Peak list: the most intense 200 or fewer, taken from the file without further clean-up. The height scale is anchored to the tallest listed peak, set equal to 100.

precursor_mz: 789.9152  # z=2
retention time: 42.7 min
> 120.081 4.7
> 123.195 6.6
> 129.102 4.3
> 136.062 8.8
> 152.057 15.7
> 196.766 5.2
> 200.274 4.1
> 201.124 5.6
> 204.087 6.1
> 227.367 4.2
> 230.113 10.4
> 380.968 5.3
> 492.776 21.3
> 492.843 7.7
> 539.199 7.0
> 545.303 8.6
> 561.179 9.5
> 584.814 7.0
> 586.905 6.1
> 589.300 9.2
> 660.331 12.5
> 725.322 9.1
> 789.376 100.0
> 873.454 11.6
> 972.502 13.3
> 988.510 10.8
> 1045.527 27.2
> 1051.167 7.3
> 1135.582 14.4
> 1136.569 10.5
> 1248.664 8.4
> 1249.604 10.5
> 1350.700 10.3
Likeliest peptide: TQTLYVNVAPRDTT [secure]
Mods: none
Theoretical neutral mass: 1577.8049 Da
Bonds covered: 7 of 13
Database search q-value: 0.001
From protein: Vascular cell adhesion protein 1 (VCAM1, P19320)
Interpreted peaks: b2+ 230.113, y5+ 589.300, y6+ 660.331, y8+ 873.454, y9+ 972.502, y10+ 1135.582, y11+ 1248.664

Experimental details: Origin (species): Homo sapiens. The peptides under study were measured in the absence of a protease digestion step. Instrument of acquisition: Q Exactive.